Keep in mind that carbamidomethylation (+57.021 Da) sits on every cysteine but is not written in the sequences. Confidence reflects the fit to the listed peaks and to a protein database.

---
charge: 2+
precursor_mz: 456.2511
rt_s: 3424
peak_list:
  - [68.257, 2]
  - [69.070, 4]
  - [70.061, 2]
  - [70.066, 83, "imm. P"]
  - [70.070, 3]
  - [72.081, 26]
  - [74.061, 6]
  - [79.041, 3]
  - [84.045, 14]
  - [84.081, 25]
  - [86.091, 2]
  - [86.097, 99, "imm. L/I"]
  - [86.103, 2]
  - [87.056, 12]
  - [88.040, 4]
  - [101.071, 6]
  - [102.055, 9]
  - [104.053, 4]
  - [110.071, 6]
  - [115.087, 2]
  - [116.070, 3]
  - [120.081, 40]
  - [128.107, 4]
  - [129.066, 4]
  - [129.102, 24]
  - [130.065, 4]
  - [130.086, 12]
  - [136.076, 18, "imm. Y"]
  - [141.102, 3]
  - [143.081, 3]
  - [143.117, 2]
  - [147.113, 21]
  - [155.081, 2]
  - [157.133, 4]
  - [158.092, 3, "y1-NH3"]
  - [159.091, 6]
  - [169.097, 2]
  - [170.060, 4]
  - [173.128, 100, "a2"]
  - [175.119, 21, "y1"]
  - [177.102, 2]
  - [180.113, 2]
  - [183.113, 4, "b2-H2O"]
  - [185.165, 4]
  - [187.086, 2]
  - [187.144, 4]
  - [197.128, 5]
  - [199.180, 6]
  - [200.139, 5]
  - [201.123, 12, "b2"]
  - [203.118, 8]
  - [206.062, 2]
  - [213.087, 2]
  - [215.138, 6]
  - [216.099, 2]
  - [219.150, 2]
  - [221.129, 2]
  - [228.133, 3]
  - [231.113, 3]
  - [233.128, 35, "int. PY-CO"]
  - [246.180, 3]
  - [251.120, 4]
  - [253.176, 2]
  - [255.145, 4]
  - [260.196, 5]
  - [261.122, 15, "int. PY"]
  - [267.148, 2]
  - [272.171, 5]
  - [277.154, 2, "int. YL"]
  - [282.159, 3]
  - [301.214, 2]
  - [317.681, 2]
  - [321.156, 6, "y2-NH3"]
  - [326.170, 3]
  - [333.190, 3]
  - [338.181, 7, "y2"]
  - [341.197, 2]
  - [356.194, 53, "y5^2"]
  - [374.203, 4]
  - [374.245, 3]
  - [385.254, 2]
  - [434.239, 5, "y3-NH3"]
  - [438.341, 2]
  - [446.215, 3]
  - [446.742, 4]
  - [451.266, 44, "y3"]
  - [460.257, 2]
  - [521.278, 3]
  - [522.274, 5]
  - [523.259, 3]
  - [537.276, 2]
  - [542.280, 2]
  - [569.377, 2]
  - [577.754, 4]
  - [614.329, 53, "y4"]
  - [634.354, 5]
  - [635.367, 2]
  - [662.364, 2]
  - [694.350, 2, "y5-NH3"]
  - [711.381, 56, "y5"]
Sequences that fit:
- SIPYLYR	0.99
Mods: none; Calculated monoisotopic mass: 910.4913 Da; Explained intensity: 59%; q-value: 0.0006; Source protein: Carboxynorspermidine/carboxyspermidine decarboxylase (nspC, D8DWT0); Protein's organism: Segatella baroniae; Observed mass: 910.488 Da; Order taken from the database: S1-I2

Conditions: The sample analysed here came from Segatella baroniae B14. Digestion protease: trypsin. Precursors were fragmented using HCD; instrument: Q Exactive HF.